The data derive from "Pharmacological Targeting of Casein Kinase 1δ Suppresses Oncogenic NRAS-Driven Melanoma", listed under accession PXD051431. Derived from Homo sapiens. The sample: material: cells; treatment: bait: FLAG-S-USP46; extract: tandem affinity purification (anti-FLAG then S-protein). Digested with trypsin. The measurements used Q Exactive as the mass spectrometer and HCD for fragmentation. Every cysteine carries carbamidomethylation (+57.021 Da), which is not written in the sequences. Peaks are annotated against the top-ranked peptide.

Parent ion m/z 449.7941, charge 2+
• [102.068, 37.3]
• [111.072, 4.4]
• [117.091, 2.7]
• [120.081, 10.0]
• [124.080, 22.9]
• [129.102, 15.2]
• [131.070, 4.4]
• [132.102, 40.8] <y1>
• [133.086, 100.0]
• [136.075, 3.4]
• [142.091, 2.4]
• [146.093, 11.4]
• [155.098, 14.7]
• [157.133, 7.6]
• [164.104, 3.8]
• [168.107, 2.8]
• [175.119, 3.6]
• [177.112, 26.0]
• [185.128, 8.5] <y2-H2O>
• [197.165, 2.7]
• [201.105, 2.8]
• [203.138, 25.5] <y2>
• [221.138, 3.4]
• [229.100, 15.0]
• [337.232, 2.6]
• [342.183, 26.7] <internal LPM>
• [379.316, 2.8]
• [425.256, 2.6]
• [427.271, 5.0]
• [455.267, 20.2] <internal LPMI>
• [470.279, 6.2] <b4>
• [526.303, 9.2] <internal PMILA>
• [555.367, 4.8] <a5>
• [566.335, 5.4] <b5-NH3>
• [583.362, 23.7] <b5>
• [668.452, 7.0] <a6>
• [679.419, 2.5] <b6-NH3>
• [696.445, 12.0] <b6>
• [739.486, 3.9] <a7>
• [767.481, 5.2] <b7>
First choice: KLPMILAL
Assignment confidence: 98%
Mods: none | Molecular formula: C43H79N9O9S | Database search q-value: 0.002 | Cleavage: one end was not made by the enzyme | Residues whose order the peaks leave open: K1-M4